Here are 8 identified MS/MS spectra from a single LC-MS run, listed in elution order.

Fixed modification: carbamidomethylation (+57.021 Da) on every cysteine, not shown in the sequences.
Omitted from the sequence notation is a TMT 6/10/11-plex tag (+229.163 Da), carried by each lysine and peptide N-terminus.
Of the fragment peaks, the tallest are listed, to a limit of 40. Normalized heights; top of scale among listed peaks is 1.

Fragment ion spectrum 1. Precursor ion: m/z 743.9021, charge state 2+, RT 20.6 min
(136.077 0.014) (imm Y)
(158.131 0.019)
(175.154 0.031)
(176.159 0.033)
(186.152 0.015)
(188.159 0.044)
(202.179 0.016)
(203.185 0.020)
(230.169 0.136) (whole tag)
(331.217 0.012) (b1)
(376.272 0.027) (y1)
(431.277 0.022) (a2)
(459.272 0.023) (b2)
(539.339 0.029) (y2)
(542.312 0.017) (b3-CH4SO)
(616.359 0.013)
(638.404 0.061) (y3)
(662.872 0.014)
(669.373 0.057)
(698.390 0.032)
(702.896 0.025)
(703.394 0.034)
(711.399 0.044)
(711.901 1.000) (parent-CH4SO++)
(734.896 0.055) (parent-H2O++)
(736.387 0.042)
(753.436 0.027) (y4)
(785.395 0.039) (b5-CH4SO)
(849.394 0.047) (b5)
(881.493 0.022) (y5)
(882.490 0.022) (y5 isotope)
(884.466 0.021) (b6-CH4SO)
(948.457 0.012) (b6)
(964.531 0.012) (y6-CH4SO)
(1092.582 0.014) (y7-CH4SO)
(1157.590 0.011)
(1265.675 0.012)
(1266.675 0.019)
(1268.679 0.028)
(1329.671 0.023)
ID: TQM[+15.9949]QDVYK [confident, 99%]
Modifications: oxidation on M3; Molecular formula: C59[13C]8H109N13[15N]2O20S; Precursor mass error: -0.4 ppm; Matched intensity: 75%; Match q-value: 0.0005

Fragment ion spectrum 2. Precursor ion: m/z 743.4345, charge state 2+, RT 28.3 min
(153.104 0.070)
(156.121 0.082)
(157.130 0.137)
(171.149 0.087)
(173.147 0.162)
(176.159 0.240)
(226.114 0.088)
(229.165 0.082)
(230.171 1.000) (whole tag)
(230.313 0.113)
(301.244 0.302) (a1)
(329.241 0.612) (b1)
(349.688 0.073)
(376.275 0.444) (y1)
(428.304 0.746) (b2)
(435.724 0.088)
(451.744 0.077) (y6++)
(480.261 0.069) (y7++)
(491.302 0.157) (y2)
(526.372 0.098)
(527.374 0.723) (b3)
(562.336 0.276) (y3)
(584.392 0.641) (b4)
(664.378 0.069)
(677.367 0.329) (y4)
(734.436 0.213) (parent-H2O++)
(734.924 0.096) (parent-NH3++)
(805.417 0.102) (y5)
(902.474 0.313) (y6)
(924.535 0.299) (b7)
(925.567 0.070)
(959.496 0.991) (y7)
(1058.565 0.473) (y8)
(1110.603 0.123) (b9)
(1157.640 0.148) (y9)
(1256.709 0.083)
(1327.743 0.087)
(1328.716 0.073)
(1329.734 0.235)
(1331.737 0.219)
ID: VVVGPQDADK [confident, 99%]
Modifications: only the fixed ones; Molecular formula: C60[13C]8H114N14[15N]2O20; Precursor mass error: -4.0 ppm; Matched intensity: 79%; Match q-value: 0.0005

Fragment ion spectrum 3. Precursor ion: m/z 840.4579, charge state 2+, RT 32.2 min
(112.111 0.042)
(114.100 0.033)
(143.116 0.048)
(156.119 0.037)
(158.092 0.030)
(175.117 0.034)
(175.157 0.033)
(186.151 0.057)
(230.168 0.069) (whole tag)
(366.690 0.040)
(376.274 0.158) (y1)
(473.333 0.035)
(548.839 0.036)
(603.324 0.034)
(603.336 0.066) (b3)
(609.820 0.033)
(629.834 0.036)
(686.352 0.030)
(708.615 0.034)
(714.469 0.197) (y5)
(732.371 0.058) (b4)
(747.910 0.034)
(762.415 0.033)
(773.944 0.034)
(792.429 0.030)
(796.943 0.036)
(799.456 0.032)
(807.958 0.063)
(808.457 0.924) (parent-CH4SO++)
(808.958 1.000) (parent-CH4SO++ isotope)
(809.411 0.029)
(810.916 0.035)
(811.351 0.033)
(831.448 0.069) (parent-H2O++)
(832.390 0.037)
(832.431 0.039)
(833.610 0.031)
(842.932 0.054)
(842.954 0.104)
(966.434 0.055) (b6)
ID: MLEEM[+15.9949]SPAAVK [probable, 90%]
Modifications: oxidation on M5; Molecular formula: C67[13C]8H128N14[15N]2O22S2; Precursor mass error: -1.6 ppm; Matched intensity: 68%; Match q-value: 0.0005

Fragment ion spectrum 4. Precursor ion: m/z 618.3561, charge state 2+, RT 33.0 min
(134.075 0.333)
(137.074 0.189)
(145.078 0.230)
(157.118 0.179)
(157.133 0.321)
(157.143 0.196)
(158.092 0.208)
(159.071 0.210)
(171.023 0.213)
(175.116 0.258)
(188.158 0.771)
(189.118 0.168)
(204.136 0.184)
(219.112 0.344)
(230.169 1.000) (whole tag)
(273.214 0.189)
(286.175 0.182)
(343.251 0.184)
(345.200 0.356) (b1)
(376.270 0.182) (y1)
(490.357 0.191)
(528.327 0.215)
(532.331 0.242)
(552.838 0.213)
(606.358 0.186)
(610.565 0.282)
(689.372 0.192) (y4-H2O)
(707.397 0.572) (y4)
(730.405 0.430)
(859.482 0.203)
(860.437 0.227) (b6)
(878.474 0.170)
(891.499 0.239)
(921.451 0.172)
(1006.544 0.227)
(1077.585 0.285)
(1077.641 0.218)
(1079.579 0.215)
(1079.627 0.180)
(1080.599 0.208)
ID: DALEAMK [probable, 85%]
Modifications: only the fixed ones; Molecular formula: C48[13C]8H96N10[15N]2O16S; Precursor mass error: -1.7 ppm; Matched intensity: 23%; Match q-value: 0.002

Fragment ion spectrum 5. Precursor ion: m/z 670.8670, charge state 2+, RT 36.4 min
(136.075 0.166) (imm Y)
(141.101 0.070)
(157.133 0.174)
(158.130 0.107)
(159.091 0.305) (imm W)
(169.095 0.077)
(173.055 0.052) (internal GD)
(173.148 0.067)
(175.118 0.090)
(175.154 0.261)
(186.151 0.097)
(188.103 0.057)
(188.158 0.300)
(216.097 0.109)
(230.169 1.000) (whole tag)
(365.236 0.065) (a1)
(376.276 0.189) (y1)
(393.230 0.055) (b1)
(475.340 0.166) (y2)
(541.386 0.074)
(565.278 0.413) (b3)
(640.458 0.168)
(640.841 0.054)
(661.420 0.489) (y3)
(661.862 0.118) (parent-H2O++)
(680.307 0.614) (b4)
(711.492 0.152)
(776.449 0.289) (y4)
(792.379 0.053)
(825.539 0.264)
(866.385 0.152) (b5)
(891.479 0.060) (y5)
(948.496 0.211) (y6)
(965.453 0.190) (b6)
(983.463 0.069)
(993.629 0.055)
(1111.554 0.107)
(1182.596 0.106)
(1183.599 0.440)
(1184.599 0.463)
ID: YGDDWVK [confident, 99%]
Modifications: only the fixed ones; Molecular formula: C57[13C]8H95N11[15N]2O17; Precursor mass error: +1.2 ppm; Matched intensity: 57%; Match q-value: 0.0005

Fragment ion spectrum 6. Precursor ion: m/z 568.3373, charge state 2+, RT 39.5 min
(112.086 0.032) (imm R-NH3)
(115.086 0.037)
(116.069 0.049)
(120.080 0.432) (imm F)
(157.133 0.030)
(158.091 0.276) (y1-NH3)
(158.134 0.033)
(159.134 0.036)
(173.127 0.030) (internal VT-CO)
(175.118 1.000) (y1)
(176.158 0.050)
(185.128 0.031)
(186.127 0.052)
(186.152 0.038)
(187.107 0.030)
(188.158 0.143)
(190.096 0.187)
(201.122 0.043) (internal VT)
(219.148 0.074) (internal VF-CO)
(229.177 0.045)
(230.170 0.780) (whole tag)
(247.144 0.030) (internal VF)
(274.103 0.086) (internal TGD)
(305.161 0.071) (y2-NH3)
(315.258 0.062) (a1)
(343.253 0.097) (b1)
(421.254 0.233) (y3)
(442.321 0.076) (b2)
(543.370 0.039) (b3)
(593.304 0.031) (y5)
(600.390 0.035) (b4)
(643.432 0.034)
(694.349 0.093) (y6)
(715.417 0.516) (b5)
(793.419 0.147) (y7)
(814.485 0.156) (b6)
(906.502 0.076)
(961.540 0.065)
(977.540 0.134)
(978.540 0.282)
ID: LVTGDVFR [confident, 99%]
Modifications: only the fixed ones; Molecular formula: C49[13C]4H87N12[15N]O14; Precursor mass error: +0.0 ppm; Matched intensity: 76%; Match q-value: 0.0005

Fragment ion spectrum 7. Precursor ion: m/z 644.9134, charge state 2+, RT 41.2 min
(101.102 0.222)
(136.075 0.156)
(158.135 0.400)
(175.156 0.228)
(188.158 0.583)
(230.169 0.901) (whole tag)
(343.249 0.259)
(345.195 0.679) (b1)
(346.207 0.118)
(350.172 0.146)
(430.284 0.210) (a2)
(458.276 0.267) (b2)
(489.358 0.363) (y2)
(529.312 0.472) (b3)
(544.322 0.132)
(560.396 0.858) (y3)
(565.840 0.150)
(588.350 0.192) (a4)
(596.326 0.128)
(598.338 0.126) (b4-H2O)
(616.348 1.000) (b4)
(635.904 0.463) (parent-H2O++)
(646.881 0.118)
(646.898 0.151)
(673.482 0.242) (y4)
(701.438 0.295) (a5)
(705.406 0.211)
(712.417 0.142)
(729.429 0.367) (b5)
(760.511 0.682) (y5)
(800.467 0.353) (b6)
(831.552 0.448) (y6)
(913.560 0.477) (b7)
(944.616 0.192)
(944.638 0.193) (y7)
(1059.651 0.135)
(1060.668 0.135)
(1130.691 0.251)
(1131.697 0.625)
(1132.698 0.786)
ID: DIASIALK [confident, 99%]
Modifications: only the fixed ones; Molecular formula: C53[13C]8H107N11[15N]2O16; Precursor mass error: -3.5 ppm; Matched intensity: 62%; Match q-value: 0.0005

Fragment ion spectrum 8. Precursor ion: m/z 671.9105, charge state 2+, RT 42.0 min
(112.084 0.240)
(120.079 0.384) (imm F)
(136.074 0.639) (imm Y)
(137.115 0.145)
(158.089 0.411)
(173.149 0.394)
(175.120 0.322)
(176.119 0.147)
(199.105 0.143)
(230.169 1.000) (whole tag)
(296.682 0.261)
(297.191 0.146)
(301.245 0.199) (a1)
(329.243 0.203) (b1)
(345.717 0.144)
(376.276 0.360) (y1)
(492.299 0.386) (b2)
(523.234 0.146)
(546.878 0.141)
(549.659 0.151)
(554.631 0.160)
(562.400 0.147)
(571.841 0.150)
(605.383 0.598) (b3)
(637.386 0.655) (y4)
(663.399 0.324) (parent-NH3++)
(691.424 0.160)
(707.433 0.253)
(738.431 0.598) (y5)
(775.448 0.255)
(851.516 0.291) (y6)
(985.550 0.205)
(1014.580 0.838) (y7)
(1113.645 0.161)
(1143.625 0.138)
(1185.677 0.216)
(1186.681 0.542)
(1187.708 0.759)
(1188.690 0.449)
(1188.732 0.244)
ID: VYLTGGFK [confident, 99%]
Modifications: only the fixed ones; Molecular formula: C59[13C]8H105N11[15N]2O15; Precursor mass error: +0.2 ppm; Matched intensity: 49%; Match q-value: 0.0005

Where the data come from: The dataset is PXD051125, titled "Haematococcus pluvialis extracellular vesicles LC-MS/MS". EVs isolated from culture medium; proteins extracted with an exosome protein kit, reduced with DTT, alkylated with iodoacetamide, trypsin digested, C18 desalted, TMT labelled, HPLC fractionated, LC-MS/MS, MaxQuant. The proteins were cleaved with trypsin.